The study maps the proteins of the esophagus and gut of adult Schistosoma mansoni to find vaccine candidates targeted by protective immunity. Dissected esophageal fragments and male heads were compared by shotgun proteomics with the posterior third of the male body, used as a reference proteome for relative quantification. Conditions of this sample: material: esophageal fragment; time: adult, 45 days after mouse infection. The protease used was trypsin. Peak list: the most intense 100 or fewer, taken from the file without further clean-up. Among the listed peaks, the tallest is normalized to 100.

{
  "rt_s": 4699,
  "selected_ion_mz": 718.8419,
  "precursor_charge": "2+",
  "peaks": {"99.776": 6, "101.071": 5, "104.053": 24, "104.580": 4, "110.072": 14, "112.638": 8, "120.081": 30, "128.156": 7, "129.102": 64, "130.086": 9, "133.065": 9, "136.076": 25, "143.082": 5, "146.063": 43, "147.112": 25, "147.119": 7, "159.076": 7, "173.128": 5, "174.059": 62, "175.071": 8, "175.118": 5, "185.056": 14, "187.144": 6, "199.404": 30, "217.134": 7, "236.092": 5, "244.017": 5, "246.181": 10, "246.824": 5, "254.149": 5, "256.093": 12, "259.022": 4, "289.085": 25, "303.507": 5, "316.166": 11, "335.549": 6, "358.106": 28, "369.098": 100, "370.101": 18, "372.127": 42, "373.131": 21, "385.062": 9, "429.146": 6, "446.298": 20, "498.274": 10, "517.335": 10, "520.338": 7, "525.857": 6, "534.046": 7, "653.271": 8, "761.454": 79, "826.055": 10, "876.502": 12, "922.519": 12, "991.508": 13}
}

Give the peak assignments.
y1 (147.11) | y2 (246.18) | y4 (446.30) | y5 (517.34) | y7 (761.45) | b1 (174.06) | b2 (289.09) | y1-H2O (129.10) | y1-NH3 (130.09) | b3-H2O (358.11) | b4-H2O (429.15) | a1 (146.06) | SA internal (159.08) | PFA internal (316.17) | immonium M (104.05) | immonium F (120.08)

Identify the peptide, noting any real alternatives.
[+42.0106]-MDSADNPFASLVK (0.99)

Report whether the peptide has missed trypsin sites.
None.

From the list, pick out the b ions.
b1 and b2.